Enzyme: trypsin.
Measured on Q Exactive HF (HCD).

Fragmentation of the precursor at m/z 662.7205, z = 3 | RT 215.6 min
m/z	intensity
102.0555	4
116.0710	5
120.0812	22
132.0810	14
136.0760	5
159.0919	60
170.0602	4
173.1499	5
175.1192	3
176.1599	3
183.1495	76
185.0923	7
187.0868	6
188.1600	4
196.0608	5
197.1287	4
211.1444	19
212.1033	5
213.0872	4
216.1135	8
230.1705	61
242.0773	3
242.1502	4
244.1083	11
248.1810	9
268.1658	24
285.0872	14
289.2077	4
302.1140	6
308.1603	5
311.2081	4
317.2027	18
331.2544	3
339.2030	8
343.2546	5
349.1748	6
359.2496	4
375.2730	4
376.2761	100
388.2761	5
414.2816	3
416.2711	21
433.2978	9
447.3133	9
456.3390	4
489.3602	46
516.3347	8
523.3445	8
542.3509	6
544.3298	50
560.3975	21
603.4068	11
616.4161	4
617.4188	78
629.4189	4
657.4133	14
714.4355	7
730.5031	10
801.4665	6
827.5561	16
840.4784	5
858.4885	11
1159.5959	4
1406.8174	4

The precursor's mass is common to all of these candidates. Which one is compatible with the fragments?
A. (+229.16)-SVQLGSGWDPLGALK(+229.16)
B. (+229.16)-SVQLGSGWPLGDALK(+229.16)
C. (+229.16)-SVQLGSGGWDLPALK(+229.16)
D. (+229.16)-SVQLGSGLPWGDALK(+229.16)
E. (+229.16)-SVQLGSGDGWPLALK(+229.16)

Option A: (+229.16)-SVQLGSGWDPLGALK(+229.16).

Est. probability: 99%
Labelled peaks: 159.0919 is imm W, 183.1495 is int. PL-28, 185.0923 is int. DP-28, 211.1444 is int. PL, 213.0872 is int. DP, 216.1135 is int. GW-28, 230.1705 is whole tag, 242.1502 is int. QL, 244.1083 is int. GW, 268.1658 is int. PLG, 289.2077 is a1, 302.1140 is int. WD, 317.2027 is b1, 339.2030 is int. PLGA, 359.2496 is y1-17, 376.2761 is y1, 388.2761 is a2, 414.2816 is y6(2+), 416.2711 is b2, 489.3602 is y2, 516.3347 is a3, 544.3298 is b3, 560.3975 is y3, 617.4188 is y4, 629.4189 is a4, 657.4133 is b4, 714.4355 is b5, 730.5031 is y5, 801.4665 is b6, 827.5561 is y6, 840.4784 is b7-18, 858.4885 is b7, 1159.5959 is b9